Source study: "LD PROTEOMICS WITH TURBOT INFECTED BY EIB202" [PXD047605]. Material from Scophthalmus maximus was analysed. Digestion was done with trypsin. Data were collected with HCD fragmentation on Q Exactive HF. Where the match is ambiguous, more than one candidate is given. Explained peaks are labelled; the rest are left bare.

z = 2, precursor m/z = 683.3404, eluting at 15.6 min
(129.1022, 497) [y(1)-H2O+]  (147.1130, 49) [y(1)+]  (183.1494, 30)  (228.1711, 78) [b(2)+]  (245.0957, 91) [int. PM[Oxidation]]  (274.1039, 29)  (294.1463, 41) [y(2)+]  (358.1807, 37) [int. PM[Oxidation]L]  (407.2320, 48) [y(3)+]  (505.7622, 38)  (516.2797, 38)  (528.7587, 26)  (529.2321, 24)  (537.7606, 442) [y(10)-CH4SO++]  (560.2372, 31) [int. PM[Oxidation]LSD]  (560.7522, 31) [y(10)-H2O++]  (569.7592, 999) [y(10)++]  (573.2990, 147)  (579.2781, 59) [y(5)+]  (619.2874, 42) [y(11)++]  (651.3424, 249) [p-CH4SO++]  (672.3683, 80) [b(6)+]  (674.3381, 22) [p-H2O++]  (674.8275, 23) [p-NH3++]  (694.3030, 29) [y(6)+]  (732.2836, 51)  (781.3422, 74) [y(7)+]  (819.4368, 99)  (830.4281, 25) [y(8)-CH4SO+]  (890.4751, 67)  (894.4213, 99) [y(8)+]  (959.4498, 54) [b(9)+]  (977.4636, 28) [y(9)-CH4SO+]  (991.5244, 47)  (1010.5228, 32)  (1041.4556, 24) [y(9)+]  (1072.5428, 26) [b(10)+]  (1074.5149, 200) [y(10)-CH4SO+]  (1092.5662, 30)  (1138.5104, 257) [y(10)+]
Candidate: KVPM[Oxidation]LSDGDLM[Oxidation]K
Reliability: 75%
Runners-up: other - 25%
Observed mass: 1364.666 Da